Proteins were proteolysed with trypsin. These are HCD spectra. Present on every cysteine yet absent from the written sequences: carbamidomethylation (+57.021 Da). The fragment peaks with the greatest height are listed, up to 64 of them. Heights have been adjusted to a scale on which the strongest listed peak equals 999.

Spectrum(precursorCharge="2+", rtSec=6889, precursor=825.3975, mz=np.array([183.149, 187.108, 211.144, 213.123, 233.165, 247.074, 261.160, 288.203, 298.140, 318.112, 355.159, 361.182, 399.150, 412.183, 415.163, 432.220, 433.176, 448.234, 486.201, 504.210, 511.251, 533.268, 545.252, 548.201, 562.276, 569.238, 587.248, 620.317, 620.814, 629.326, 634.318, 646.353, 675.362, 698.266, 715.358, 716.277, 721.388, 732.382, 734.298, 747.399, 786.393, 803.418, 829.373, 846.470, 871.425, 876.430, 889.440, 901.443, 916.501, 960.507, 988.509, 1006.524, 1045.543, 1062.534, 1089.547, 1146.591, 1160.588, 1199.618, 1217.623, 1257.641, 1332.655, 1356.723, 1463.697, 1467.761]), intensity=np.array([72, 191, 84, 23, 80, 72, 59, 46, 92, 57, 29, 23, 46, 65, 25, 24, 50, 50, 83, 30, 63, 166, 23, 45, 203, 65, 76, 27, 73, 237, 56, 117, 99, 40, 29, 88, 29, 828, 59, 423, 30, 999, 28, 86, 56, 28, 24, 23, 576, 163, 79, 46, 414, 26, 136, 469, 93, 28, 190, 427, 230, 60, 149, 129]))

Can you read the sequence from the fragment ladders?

Since the precursor at m/z 825.3975 has charge 2+, its neutral mass is 1648.780 Da.

y series, reading in from the C-terminus, initial value water plus a proton (19.018):
y2 288.203: +269.185 = a gap that may be L/I + R (this step gives no order)
y3 448.234: +160.031 = C(+57.02)
y4 562.276: +114.042 = N
y5 675.362: +113.086 = L/I
y6 732.382: +57.020 = G
y7 803.418: +71.036 = A
y8 916.501: +113.083 = L/I
y9 1045.543: +129.042 = a gap consistent with E
y10 1146.591: +101.048 = T
y11 1217.623: +71.032 = A
y12 1332.655: +115.032 = D
y13 1463.697: +131.042 = M
Mass difference, last y ion to MH+: 186.09 = a gap that may be W, or S + V (this step gives no order)

Reading the b ions from the N-terminus, with a proton (1.007) as the start:
b2 187.108: +186.101 = a gap that may be S + V (this step gives no order)
b4 433.176: +246.068 = a gap that may be D + M (this step gives no order)
b5 504.210: +71.034 = A
b7 734.298: +230.088 = a gap that may be E + T (this step gives no order)

From these steps alone: [gap 186.101]MDAT[gap 129.042]LAGLNC[gap 269.185]. Each L may be isoleucine.

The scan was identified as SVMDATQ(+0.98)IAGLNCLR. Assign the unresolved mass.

186.101 = SV (calculated 186.100)
129.042 = Q(+0.98) (calculated 129.043)
269.185 = LR (calculated 269.185)
Whole peptide: calculated 1648.791 Da, measured 1648.780.

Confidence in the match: 99%
Peak assignments: 187.108 [b2] | 247.074 [int MD] | 288.203 [y2] | 318.112 [int MDA] | 415.163 [b4-H2O] | 433.176 [b4] | 448.234 [y3] | 486.201 [b5-H2O] | 504.210 [b5] | 545.252 [y4-NH3] | 562.276 [y4] | 587.248 [b6-H2O] | 675.362 [y5] | 715.358 [y6-NH3] | 732.382 [y6] | 734.298 [b7] | 786.393 [y7-NH3] | 803.418 [y7] | 829.373 [b8-H2O] | 916.501 [y8] | 1045.543 [y9] | 1146.591 [y10] | 1199.618 [y11-H2O] | 1217.623 [y11] | 1332.655 [y12] | 1463.697 [y13]